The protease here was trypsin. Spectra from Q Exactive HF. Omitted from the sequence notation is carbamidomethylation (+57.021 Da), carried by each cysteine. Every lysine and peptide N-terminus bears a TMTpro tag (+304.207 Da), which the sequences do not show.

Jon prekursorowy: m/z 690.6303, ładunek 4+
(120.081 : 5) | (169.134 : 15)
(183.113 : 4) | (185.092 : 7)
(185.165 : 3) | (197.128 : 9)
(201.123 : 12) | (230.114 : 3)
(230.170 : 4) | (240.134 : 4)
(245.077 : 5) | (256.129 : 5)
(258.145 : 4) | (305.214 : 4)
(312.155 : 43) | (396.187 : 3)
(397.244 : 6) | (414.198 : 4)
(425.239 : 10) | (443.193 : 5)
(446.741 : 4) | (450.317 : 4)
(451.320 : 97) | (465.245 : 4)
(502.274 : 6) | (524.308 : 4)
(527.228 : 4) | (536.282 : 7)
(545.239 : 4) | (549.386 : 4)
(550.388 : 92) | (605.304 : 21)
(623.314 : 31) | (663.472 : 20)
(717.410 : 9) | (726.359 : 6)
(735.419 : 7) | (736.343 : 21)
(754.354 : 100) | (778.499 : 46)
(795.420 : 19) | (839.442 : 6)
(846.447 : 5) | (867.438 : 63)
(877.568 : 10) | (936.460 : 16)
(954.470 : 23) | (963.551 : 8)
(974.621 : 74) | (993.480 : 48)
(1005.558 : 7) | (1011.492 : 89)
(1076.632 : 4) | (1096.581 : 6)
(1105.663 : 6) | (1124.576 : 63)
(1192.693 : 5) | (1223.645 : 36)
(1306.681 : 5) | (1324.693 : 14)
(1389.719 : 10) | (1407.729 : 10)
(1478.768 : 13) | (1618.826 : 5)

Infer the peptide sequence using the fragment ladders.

Precursor m/z 690.6303 at 4+ works out to 2758.492 Da neutral mass.

y ions, from the C-terminus, starting at water plus a proton (19.018):
y1 451.320: +432.302 = K(+304.21)
y2 550.388: +99.068 = V
y3 663.472: +113.084 = L/I
y4 778.499: +115.027 = D
y5 877.568: +99.069 = V
y6 974.621: +97.053 = P
y7 1105.663: +131.042 = M
y8 1192.693: +87.030 = S
Beyond the last y ion, up to the whole peptide (MH+): 1566.81 = a gap of unknown composition

b series, N-terminal end first, starting from the mass of a proton (1.007):
b1 465.245: +464.238 = C(+57.02) with the terminal +304.21
b2 536.282: +71.037 = A
b3 623.314: +87.032 = S
b4 754.354: +131.040 = M
b5 867.438: +113.084 = L/I
b6 954.470: +87.032 = S
b7 1011.492: +57.022 = G
b8 1124.576: +113.084 = L/I
b9 1223.645: +99.069 = V
b10 1324.693: +101.048 = T

Joining the ladders at b 1324.693 and y 1192.693: 243.12 = a gap consistent with G + W, or R + S

What the steps support is CASMLSGLVT{243.12}SMPVDLVK; they leave the rest open. L stands for leucine or isoleucine, which have the same mass.

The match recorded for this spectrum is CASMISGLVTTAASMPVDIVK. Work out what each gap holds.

TAA accounts for the 243.12 gap (calc. 243.122).
Whole peptide: calculated 2758.493 Da, measured 2758.492.

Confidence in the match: 99%
Fragment assignments:
  169.134 int. PV-CO
  183.113 int. IS-H2O
  197.128 int. PV
  201.123 int. IS
  230.114 int. AAS
  240.134 int. ISG-H2O
  258.145 int. ISG
  305.214 intact tag
  312.155 int. PVD
  425.239 int. PVDI
  443.193 int. MPVD
  451.320 y1
  465.245 b1
  524.308 int. PVDIV
  536.282 b2
  550.388 y2
  605.304 b3-H2O
  623.314 b3
  663.472 y3
  726.359 a4
  736.343 b4-H2O
  754.354 b4
  778.499 y4
  839.442 a5
  867.438 b5
  877.568 y5
  936.460 b6-H2O
  954.470 b6
  974.621 y6
  993.480 b7-H2O
  1011.492 b7
  1096.581 a8
  1105.663 y7
  1124.576 b8
  1192.693 y8
  1223.645 b9
  1306.681 b10-H2O
  1324.693 b10
  1407.729 b11-H2O
  1478.768 b12-H2O